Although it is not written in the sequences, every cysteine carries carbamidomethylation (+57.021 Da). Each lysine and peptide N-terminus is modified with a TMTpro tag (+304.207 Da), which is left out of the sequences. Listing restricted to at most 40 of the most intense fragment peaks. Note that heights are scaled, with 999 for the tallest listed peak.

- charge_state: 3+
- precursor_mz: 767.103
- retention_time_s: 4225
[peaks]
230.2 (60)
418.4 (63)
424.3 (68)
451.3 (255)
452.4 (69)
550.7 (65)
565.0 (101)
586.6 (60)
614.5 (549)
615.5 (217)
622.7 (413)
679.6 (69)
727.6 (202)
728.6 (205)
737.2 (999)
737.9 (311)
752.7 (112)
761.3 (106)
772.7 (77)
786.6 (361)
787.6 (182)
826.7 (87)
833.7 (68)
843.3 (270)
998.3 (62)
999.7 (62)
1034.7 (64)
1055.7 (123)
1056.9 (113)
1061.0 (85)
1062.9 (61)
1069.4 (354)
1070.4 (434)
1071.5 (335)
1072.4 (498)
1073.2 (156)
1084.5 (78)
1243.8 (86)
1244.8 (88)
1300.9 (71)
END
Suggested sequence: LHQCREVMLLTYK - 70%
Precursor neutral mass: 2298.287 Da
Peak annotations: 614.5: y(2) or b(7)^2; 1072.4: y(6); 843.3: b(4); 451.3: y(1); 727.6: b(9)-18^2; 761.3: precursor-18^3; 565.0: b(6)^2; 1300.9: y(8); 452.4: y(1) iso1; 418.4: b(1); 999.7: b(5); 586.6: y(7)^2

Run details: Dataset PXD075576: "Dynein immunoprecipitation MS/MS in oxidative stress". Source species: Homo sapiens. Dynein immunoprecipitation; on-bead reduction, alkylation, trypsin digestion; TMTpro 18plex labelling, pooled, high-pH reverse-phase fractionation; nanoLC C18 on Orbitrap Eclipse with FAIMS (three compensation voltages), real-time search SPS-MS3 reporter quantification. Enzyme used for proteolysis: trypsin. The mass spectrometer used was Orbitrap Eclipse, with HCD as the fragmentation method. MS2 resolution: low (0.5 m/z tolerance).